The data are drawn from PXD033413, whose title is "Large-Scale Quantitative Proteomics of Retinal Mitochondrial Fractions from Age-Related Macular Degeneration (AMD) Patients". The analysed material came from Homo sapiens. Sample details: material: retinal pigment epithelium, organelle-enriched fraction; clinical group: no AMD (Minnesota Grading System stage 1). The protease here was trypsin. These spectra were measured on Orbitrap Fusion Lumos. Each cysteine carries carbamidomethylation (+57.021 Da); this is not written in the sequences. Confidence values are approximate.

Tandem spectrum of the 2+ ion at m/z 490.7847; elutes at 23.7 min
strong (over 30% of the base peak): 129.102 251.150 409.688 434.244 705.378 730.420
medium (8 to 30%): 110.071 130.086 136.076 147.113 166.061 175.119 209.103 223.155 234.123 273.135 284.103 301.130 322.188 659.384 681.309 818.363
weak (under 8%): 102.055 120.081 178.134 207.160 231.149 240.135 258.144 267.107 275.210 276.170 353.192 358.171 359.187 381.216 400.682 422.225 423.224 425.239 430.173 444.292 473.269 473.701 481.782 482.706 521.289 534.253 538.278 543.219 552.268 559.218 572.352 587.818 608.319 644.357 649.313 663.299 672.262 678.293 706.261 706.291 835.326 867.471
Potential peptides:
  IHASQAVVR, very high
Mods: none
Chemical formula: C42H73N15O12
Explained intensity: 44%
Protein's organism: Homo sapiens
Measured neutral mass: 979.555 Da
Peak annotations: 110.07 [imm(H)], 175.12 [y1], 209.10 [int HA], 223.16 [a2], 251.15 [b2], 322.19 [b3], 358.17 [int ASQA], 425.24 [y8-H2O(2+)], 434.24 [y8(2+)], 444.29 [y4], 481.78 [parent-H2O(2+)], 572.35 [y5], 608.32 [b6], 659.38 [y6], 730.42 [y7]